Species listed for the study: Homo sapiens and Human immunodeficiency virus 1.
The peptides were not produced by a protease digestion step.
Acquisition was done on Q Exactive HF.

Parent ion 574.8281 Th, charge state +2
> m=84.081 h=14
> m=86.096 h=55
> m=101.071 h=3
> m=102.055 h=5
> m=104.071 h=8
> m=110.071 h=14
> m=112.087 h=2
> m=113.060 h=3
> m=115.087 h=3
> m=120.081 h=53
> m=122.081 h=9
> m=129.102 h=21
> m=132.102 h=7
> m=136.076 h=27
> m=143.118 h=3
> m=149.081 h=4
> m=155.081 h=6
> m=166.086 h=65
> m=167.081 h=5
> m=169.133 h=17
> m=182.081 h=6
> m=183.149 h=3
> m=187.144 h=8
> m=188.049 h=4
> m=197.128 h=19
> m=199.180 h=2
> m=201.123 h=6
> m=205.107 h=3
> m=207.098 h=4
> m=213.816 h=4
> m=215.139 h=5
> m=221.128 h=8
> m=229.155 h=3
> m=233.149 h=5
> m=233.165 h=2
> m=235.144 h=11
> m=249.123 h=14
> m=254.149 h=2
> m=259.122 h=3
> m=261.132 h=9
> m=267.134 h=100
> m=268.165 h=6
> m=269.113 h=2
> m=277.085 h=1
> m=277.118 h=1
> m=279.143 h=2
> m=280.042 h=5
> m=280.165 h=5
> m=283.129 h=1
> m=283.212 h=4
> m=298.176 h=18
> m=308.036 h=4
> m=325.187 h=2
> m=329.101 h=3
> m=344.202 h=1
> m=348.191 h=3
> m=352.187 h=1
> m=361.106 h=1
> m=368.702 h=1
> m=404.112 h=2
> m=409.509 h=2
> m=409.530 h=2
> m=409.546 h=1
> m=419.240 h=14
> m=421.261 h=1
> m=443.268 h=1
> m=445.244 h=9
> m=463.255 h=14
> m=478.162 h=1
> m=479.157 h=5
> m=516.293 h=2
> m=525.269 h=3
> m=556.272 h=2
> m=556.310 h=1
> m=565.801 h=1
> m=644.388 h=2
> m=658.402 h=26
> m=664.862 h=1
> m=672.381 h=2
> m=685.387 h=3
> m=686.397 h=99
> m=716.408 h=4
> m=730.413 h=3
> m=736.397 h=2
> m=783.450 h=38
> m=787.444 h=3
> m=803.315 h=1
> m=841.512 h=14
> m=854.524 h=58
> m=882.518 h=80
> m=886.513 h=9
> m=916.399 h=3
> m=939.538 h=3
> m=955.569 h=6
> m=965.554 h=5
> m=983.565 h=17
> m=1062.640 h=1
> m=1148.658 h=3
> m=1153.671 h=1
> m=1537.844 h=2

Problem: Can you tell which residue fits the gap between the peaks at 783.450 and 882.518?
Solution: With a residue mass of 99.068, valine (V) matches the gap of 99.068.

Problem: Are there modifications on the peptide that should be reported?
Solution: No, there is none to report.

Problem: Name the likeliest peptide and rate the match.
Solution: YVRPGLPVTF (99%)

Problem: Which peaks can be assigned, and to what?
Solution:
- 86.096: immonium L/I
- 112.087: immonium R-NH3
- 120.081: immonium F
- 136.076: immonium Y
- 155.081: int(PG)
- 166.086: y1
- 169.133: int(PV-CO)
- 197.128: int(PV)
- 201.123: int(VT)
- 235.144: a2
- 249.123: y2-H2O
- 267.134: y2
- 268.165: int(PGL)
- 280.165: int(PVT-H2O)
- 298.176: int(PVT)
- 348.191: y3-H2O
- 419.240: b3
- 445.244: y4-H2O
- 463.255: y4
- 516.293: b4
- 658.402: a6
- 686.397: b6
- 730.413: y7
- 783.450: b7
- 854.524: a8
- 882.518: b8
- 886.513: y8
- 955.569: a9
- 965.554: b9-H2O
- 983.565: b9

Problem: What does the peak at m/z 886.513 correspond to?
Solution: The ion observed at m/z 886.513 is y8. It represents the last 8 residues (RPGLPVTF), charge 1+.